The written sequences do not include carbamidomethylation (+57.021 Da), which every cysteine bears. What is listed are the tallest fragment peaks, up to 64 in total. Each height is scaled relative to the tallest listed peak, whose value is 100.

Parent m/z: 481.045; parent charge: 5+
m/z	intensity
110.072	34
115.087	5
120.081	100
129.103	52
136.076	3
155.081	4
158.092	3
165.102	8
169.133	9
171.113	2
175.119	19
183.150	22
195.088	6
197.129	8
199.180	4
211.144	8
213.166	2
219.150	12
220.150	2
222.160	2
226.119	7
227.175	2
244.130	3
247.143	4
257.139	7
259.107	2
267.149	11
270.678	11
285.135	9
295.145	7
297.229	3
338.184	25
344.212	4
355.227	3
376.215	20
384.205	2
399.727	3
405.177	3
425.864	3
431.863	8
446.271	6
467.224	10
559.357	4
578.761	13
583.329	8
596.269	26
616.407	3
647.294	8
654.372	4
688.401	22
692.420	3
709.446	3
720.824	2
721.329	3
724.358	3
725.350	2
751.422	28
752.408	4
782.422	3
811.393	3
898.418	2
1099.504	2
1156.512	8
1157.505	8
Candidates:
- DKKPVFFVFHGGSGSSKEEYR	very strong, 99%
Calculated monoisotopic mass: 2400.1862 Da
Bond coverage: 12 of 20
Neutral mass: 2400.189 Da
Order not fixed by the main ion series: D1-K2, K3-V8, G12-G14
Annotated peaks:
110.072	34	immonium H
115.087	5	?
120.081	100	immonium F
129.103	52	?
136.076	3	immonium Y
155.081	4	?
158.092	3	y1-17
165.102	8	?
169.133	9	internal PV-28
171.113	2	?
175.119	19	y1
183.150	22	?
195.088	6	internal HG
197.129	8	internal PV
199.180	4	?
211.144	8	?
213.166	2	?
219.150	12	internal VF-28
220.150	2	?
222.160	2	?
226.119	7	b2-18
227.175	2	?
244.130	3	b2
247.143	4	internal VF
257.139	7	internal FH-28
259.107	2	?
267.149	11	internal FF-28
270.678	11	?
285.135	9	internal FH
295.145	7	internal FF
297.229	3	?
338.184	25	y2
344.212	4	?
355.227	3	?
376.215	20	?
384.205	2	internal VFH
399.727	3	?
405.177	3	?
425.864	3	?
431.863	8	y12^3+
446.271	6	?
467.224	10	y3
559.357	4	?
578.761	13	y11^2+
583.329	8	?
596.269	26	y4
616.407	3	?
647.294	8	y12^2+
654.372	4	?
688.401	22	?
692.420	3	?
709.446	3	?
720.824	2	y13^2+
721.329	3	y13^2+ 13C
724.358	3	y5
725.350	2	?
751.422	28	?
752.408	4	?
782.422	3	?
811.393	3	y6
898.418	2	y7
1099.504	2	y10
1156.512	8	y11
1157.505	8	?

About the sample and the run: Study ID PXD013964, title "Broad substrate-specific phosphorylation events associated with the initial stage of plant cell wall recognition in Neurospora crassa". Derived from Neurospora crassa. Sample conditions: strain: FGSC 2489; genotype: wild type; medium: Vogel's salts, pre-grown on 2% sucrose; treatment: D-galacturonic acid + L-rhamnose; dose: 1 mM each; time: 2 minute. Digestion: trypsin. Mass spectrometer: Q Exactive.